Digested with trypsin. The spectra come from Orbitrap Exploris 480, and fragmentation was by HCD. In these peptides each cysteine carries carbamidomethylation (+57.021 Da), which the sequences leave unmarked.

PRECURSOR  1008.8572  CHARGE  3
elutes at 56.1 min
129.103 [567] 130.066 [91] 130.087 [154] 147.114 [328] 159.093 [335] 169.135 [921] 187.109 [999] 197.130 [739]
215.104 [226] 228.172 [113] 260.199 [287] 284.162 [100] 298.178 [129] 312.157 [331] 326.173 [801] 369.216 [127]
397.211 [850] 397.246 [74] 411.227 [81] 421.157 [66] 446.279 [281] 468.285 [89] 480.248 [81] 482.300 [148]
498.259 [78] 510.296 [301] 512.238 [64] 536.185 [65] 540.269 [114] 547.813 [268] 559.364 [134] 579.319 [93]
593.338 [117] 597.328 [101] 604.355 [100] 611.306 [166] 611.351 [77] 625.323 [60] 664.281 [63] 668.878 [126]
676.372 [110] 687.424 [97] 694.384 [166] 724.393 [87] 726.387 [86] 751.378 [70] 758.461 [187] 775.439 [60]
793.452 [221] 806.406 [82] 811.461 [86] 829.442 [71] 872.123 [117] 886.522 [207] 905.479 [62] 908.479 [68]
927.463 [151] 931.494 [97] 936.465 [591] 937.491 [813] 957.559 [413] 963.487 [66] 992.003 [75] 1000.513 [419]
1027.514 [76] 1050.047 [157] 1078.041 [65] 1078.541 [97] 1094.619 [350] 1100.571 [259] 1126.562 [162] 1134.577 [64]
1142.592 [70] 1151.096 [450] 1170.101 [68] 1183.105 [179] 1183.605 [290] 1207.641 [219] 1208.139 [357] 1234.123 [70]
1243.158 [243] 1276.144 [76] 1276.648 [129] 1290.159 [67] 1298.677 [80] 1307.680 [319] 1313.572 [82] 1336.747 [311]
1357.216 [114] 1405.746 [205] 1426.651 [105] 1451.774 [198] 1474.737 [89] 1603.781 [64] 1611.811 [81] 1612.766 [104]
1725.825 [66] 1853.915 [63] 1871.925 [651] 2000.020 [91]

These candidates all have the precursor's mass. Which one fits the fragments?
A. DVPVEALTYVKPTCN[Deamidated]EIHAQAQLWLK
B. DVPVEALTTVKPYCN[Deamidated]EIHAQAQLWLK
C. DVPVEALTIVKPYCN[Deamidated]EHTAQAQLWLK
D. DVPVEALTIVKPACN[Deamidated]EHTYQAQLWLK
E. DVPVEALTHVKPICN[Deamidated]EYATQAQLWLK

Pick B, DVPVEALTTVKPYCN[Deamidated]EIHAQAQLWLK. Number of matched b and y ions: 31 for A, 36 for B, 22 for C, 21 for D and 21 for E.

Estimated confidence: secure, 99%
Ion assignments: 129.10: y1-H2O, 130.09: y1-NH3, 147.11: y1, 159.09: immonium W, 169.14: VP-CO internal, 187.11: a2, 197.13: VP internal, 215.10: b2, 228.17: VK internal, 260.20: y2, 284.16: a3, 312.16: b3, 326.17: PVE internal, 397.21: PVEA internal, 411.23: b4, 421.16: PYC internal, 446.28: y3, 510.30: PVEAL internal, 536.19: PYCN[Deamidated] internal, 540.27: b5, 547.81: y9++, 559.36: y4, 604.36: y10++, 611.31: b6, 668.88: y11++, 687.42: y5, 724.39: b7, 726.39: y12++, 758.46: y6, 806.41: y13++, 886.52: y7, 908.48: b9-H2O, 927.46: y15-H2O++, 936.47: y15++, 937.49: y24+++, 957.56: y8, 992.00: y16-NH3++, 1000.51: y16++, 1050.05: y17++, 1094.62: y9, 1100.57: y18++, 1142.59: y19-NH3++, 1151.10: y19++, 1207.64: y20++, 1208.14: y20++ 13C, 1243.16: y21++, 1290.16: b23++, 1298.68: y22-H2O++, 1307.68: y22++, 1336.75: y11, 1357.22: y23++, 1405.75: y24++, 1451.77: y12, 1611.81: y13, 1853.92: y15-H2O, 1871.93: y15, 2000.02: y16